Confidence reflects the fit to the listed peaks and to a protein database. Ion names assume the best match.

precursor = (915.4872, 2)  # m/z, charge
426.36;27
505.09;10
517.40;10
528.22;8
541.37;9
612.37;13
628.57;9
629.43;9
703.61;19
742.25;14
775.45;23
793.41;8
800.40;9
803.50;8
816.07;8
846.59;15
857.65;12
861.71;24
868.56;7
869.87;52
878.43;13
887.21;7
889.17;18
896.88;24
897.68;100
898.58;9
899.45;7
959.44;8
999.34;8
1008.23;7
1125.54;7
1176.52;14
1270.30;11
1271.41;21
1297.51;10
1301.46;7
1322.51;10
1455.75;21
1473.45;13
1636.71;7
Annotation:
703.61 y7
868.56 b8-H2O
1297.51 b12-H2O
1301.46 y12
1455.75 b14-H2O
Peptide: WASAIEDLQLTSGTPLK (prob. 90%)
Mods: none
Formula: C82H132N20O27
Precursor error: +1.5 ppm
Backbone bonds with an ion: 2 of 16
Stretches of unproven order: W1-I5, E6-L10, T11-K17

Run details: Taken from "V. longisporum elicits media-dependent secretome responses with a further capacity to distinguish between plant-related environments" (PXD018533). Biological source: Verticillium longisporum. The study compares the secreted proteins (exoproteome) of the vascular plant pathogen Verticillium longisporum grown in different media, including non-plant media, pectin-rich simulated xylem medium and xylem sap extracted from Brassica napus. Pre-grown mycelium was shifted into each medium for four days, and supernatant proteins were analysed by gel-based label-free LC-MS/MS. Sample details: strain: Vl43; material: culture supernatant (exoproteome); medium: simulated xylem medium; time: 4 days in test medium after 4 days pre-culture. Enzyme: trypsin. Precursors were fragmented using CID; instrument: LTQ Orbitrap Velos. Expect fragment mass errors of up to 0.5 m/z.